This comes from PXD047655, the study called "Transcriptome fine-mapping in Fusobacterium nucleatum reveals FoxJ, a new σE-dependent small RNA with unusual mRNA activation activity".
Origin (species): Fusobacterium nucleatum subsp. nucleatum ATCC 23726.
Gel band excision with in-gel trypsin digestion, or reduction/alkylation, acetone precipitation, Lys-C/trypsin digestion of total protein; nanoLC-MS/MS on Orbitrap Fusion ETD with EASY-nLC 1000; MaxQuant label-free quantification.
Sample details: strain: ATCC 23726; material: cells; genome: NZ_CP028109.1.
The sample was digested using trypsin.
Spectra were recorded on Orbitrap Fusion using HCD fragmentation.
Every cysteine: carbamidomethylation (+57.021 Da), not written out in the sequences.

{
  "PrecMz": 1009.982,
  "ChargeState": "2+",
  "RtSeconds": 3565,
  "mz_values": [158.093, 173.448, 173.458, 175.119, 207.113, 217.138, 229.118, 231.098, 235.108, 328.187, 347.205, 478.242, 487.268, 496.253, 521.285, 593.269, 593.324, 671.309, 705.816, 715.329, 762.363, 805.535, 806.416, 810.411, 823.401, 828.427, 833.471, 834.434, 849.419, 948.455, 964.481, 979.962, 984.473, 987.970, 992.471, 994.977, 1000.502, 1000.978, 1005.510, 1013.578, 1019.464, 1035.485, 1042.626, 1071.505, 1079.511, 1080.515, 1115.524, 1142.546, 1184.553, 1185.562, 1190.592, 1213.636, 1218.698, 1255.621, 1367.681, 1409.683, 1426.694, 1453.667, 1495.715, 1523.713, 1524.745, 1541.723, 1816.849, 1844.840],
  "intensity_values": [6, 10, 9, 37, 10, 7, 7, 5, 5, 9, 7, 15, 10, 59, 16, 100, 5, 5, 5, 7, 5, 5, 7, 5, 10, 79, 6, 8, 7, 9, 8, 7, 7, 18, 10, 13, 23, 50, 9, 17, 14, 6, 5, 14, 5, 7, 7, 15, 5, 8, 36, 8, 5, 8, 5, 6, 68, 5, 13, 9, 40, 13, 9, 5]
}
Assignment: IMETCLRDGHQSLMATR
Match probability: 0.99
Modifications: only the fixed ones
Elemental formula: C81H139N27O27S3
Calculated monoisotopic mass: 2017.9496 Da
Share of listed intensity explained: 25%
Bond coverage: 8 of 16
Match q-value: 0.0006
Source protein: HMGL-like protein (oadA, D5RB19)
Precursor neutral mass: 2017.949 Da
Fragment assignments:
mz,ion
158.093,y(1)-17
175.119,y(1)
217.138,a(2)
347.205,y(3)
478.242,y(4)
671.309,b(11)^2
705.816,b(12)-18^2
762.363,b(13)-18^2
806.416,y(7)
823.401,y(14)^2
1000.502,y(9)
1000.978,parent-18^2
1019.464,b(8)
1115.524,y(10)
1367.681,y(12)-17
1523.713,b(13)-18
1541.723,b(13)
1816.849,a(16)
1844.840,b(16)